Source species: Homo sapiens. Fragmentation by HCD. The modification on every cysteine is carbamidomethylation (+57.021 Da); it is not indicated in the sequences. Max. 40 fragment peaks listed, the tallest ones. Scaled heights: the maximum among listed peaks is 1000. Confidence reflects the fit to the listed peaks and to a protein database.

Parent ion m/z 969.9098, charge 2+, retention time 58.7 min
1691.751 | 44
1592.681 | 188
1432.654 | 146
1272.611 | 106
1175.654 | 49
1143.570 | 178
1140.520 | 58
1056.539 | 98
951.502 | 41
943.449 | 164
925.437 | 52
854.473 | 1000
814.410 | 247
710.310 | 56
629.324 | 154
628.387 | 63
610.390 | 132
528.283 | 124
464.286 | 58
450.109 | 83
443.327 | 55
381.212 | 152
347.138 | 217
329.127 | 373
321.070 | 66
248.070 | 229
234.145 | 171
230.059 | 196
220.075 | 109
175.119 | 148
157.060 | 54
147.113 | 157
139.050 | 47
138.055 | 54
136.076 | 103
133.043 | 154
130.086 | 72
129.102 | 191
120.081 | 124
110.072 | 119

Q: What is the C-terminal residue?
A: Residue: lysine (K).

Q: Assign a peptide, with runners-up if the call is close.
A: CSVCCESLEGQTFFSK
Conf.: near certain

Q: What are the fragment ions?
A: imm(F) = 120.081 | y1-H2O = 129.102 | y1-NH3 = 130.086 | a1 = 133.043 | y1 = 147.113 | a2 = 220.075 | b2-H2O = 230.059 | y2 = 234.145 | b2 = 248.070 | internal-CC = 321.070 | b3-H2O = 329.127 | b3 = 347.138 | y3 = 381.212 | internal-CCE = 450.109 | y4 = 528.283 | y5 = 629.324 | y7 = 814.410 | y8-H2O = 925.437 | y8 = 943.449 | y9 = 1056.539 | y10 = 1143.570 | y11 = 1272.611 | y12 = 1432.654 | y13 = 1592.681 | y14 = 1691.751

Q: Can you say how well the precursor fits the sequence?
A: The theoretical value, m/z 969.9052, yields a relative error of +4.8 ppm.

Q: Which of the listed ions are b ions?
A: b2 and b3.

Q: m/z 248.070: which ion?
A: The identity of the m/z 248.070 peak is b2: the first 2 residues (CS), charge 1+.

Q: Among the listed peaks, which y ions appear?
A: y1, y2, y3, y4, y5, y7, y8, y9, y10, y11, y12, y13 and y14.